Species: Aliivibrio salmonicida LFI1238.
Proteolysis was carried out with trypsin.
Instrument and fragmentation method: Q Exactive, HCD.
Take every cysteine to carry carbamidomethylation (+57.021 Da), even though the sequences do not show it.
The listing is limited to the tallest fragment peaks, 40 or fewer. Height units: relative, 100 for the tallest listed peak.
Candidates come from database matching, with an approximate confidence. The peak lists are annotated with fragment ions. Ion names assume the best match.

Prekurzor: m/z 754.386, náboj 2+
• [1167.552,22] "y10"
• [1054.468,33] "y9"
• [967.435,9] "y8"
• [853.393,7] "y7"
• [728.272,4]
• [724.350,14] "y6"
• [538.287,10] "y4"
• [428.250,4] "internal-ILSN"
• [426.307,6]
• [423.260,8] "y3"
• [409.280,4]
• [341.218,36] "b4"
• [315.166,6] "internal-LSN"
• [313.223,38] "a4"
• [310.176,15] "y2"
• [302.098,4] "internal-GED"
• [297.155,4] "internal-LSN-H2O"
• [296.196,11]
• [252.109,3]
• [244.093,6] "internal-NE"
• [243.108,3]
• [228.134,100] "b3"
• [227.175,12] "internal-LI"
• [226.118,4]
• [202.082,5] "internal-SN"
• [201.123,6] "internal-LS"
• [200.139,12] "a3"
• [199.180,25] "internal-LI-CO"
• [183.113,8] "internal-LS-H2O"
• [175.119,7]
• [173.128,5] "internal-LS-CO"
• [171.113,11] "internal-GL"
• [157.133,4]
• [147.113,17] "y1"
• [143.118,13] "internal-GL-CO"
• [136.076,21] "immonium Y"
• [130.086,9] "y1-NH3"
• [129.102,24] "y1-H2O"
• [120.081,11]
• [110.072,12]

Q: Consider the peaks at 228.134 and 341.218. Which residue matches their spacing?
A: The spacing of 113.084 matches leucine or isoleucine (L/I), whose residue mass is 113.084.

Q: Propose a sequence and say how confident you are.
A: GGLILSNEGEDLYK (99%)

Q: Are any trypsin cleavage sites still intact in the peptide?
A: Missed sites: 0.

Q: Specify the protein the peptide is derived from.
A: Serine hydroxymethyltransferase (glyA, B6EHX0), residues 236 to 249.